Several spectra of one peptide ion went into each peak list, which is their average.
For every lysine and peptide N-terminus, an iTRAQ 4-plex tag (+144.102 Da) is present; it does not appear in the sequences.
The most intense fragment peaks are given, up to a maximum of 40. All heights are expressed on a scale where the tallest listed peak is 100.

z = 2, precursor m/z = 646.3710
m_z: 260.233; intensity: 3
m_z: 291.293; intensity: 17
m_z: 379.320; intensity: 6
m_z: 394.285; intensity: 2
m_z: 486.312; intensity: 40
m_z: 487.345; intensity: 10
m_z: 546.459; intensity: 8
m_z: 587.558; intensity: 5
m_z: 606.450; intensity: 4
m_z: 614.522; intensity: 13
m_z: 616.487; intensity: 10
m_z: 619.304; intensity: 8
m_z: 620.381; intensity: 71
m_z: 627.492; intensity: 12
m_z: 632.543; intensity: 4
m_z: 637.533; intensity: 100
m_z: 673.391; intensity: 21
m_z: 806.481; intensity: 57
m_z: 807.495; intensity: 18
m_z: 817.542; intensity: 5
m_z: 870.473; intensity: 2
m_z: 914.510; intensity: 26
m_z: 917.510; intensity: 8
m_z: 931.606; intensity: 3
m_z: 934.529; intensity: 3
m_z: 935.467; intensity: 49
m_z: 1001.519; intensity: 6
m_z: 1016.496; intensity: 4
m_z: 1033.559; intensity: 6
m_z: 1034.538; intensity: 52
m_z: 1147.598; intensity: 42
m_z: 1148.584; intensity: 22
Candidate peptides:
- LVEADIESK 0.99
PTMs: only the fixed ones | Elemental formula: C51[13C]6H98N12[15N]2O19 | Monoisotopic mass: 1290.7275 Da | Cleavages seen: 6 of 8 | Species: Arabidopsis thaliana
Fragment assignments: 486.312 (b3), 620.381 (y4), 914.510 (b7), 935.467 (y7), 1001.519 (b8), 1034.538 (y8)

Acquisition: Sample origin: Arabidopsis thaliana. Fragmentation was done with CID.